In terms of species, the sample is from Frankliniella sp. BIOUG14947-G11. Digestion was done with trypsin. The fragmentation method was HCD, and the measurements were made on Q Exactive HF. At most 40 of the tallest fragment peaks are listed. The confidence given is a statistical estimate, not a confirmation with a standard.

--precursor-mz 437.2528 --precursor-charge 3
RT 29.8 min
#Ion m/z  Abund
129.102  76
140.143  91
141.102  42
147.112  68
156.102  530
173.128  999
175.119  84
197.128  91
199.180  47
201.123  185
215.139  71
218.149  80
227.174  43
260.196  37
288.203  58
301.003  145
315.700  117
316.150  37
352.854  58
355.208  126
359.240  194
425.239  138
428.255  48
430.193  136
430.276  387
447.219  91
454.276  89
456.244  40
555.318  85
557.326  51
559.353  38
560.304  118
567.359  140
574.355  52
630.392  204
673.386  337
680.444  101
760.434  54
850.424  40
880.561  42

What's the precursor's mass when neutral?
A neutral mass of 1308.737 Da follows from (m/z − 1.00728) × 3.

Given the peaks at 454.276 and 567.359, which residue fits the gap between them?
The peaks are 113.083 apart, matching leucine or isoleucine (L/I) with residue mass 113.084.

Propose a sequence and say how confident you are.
{"TVDNK[Lactyl]LLVHAK": "probable"}

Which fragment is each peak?
147.112,y1
218.149,y2
355.208,y3
454.276,y4
567.359,y5
680.444,y6
880.561,y7
555.318,y9(2+)
201.123,b2
316.150,b3
430.193,b4
129.102,y1-H2O
173.128,a2

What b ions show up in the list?
b2, b3 and b4.

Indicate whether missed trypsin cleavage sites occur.
Missed cleavages: none.